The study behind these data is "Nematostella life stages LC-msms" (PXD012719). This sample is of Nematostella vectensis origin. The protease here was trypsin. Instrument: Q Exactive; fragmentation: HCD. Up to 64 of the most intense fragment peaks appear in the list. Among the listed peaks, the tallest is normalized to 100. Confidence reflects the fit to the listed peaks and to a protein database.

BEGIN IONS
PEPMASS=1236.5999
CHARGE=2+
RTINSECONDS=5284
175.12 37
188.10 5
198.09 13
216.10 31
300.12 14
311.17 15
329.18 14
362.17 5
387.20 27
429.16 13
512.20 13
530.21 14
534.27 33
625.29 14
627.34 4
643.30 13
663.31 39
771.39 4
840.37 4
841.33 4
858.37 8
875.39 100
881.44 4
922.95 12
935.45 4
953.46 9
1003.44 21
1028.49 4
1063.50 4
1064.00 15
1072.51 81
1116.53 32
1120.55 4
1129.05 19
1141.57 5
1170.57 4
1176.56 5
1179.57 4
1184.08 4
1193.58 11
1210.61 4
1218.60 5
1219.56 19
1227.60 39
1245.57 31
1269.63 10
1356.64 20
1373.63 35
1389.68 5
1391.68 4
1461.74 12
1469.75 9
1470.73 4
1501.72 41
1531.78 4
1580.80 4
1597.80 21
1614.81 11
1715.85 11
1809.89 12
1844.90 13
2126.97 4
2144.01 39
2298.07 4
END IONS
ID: NTLPSDETIKQELQPDEFPDR (prob. 0.99)
Formula: C106H166N28O40 | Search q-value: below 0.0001 | Organism: Nematostella vectensis
Fragment matches: 175.12 [y1] | 188.10 [a2] | 198.09 [b2-H2O] | 216.10 [b2] | 300.12 [int PSD] | 311.17 [b3-H2O] | 329.18 [b3] | 387.20 [y3] | 429.16 [int PSDE] | 530.21 [int PSDET] | 534.27 [y4] | 643.30 [int PSDETI] | 663.31 [y5] | 840.37 [b8-H2O] | 858.37 [b8] | 875.39 [y7] | 922.95 [y15^2] | 953.46 [b9-H2O] | 1003.44 [y8] | 1063.50 [y18-H2O^2] | 1064.00 [y18-NH3^2] | 1072.51 [y18^2] | 1116.53 [y9] | 1120.55 [y19-NH3^2] | 1129.05 [y19^2] | 1170.57 [y20-H2O^2] | 1179.57 [y20^2] | 1245.57 [y10] | 1373.63 [y11] | 1469.75 [b13] | 1501.72 [y12] | 1597.80 [b14] | 1614.81 [y13] | 1715.85 [y14] | 1809.89 [b16] | 1844.90 [y15] | 2126.97 [y18-NH3] | 2144.01 [y18] | 2298.07 [b20]